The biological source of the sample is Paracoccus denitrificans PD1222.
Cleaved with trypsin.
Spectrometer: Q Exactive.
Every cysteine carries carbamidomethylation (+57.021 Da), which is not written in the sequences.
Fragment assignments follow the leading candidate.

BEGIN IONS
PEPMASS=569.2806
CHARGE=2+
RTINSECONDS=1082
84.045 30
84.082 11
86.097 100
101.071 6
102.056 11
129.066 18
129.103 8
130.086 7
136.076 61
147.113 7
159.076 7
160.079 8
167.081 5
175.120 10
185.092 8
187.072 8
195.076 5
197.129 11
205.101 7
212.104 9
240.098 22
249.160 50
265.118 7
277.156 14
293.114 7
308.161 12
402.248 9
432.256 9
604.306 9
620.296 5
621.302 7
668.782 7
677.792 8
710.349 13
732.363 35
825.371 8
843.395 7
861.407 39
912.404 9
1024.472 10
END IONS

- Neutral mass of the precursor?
  1136.547 Da. Working: subtract the proton mass 1.00728 from the m/z, then multiply by 2.

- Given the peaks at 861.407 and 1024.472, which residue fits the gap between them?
  The distance between the peaks is 163.065, which fits the residue mass of tyrosine (Y), 163.063.

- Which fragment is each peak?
  y1 +R 175.12, y3 +VQ 402.25, y5 +SD 604.31, y7 +GA 732.36, y8 +E 861.41, y9 +Y 1024.47, b2 +IY 277.16, y8-H2O 843.40, a2 249.16, internal GA 129.07, internal AS 159.08, internal EG 187.07, internal YE-CO 265.12, internal YE 293.11, Imm-E-H2O 84.05, Imm-L/I 86.10, Imm-Q 101.07, Imm-E 102.06, Imm-Y 136.08

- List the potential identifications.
  * IYEGASDVQR - high, 99%

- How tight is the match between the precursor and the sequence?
  Theoretical m/z 569.2804; mass error +0.4 ppm.

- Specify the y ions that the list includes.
  y1, y3, y5, y7, y8 and y9.